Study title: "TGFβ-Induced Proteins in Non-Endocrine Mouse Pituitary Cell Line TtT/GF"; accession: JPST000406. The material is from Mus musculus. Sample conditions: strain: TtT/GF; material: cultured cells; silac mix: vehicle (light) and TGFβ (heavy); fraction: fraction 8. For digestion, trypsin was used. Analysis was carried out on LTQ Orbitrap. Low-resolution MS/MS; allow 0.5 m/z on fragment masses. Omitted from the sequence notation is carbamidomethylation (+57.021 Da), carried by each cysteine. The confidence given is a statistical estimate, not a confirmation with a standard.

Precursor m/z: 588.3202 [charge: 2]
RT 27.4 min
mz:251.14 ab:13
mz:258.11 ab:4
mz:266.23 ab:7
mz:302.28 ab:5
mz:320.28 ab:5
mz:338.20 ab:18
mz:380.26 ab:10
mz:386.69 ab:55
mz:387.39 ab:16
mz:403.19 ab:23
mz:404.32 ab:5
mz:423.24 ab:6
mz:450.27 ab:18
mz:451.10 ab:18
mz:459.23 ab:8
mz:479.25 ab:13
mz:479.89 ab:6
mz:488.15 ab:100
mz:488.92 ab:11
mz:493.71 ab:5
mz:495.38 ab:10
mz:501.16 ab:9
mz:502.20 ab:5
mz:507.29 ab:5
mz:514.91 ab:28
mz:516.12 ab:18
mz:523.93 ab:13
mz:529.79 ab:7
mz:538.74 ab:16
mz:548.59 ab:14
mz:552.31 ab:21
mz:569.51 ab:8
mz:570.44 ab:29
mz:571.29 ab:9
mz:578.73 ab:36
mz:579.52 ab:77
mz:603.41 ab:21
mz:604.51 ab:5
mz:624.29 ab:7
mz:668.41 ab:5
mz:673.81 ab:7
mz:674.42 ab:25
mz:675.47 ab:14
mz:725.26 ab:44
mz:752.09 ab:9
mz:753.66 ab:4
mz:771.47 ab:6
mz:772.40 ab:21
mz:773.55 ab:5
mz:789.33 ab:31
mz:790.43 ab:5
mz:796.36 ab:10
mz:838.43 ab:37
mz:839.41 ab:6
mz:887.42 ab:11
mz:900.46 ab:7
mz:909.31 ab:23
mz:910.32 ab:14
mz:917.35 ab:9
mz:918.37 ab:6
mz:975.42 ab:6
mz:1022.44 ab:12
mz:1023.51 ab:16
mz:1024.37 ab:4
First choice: VTHLTEDLNK[+6.0201] - near certain
Mods: a heavy SILAC label on K10 | Elemental formula: C44[13C]6H84N14O18 | Calculated mass: 1174.6289 Da | Backbone bonds with an ion: 9 of 9 | Source protein: Early endosome antigen 1 (Eea1, Q8BL66)
Marked peaks:
mz,ion
320.28,b3-H2O
338.20,b3
380.26,y3
423.24,a4
488.15,y8++
495.38,y4
529.79,y9-H2O++
538.74,y9++
552.31,b5
579.52,parent-H2O++
624.29,y5
725.26,y6
796.36,b7
838.43,y7
839.41,y7 isotope
909.31,b8
910.32,b8 isotope
975.42,y8
1023.51,b9
1024.37,b9 isotope